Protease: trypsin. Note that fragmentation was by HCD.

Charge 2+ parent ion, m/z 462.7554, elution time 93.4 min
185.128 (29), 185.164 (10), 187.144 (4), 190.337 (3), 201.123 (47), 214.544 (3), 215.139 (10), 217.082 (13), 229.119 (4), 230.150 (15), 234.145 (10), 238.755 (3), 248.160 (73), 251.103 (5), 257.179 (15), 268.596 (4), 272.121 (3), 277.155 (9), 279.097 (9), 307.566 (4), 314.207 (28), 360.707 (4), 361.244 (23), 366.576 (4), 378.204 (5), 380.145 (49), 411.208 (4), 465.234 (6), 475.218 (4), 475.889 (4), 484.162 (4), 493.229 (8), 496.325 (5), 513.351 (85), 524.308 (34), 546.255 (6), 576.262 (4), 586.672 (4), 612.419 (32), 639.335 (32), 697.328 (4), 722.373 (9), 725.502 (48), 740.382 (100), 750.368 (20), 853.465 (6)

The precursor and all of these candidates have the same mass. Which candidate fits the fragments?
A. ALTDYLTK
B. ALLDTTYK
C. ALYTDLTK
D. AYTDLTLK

A, that is, ALTDYLTK. Series b and y, matched ions: 7 for A, 3 for B, 5 for C and 2 for D.

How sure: 99%
Annotation: 740.382: y6, 248.160: y2, 380.145: int. TDY, 524.308: y4, 639.335: y5, 185.128: b2, 361.244: y3, 230.150: y2-18, 217.082: int. TD, 215.139: int. LT, 279.097: int. DY, 722.373: y6-18, 277.155: int. YL, 493.229: int. LTDY, 546.255: b5-18, 853.465: y7, 378.204: int. YLT, 251.103: int. DY-28, 187.144: int. LT-28
Looks chimeric with: SLLVPIKR, charge 2, m/z 463.31; its peaks: 201.123: b2, 314.207: b3, 513.351: y4, 612.419: y5, 725.502: y6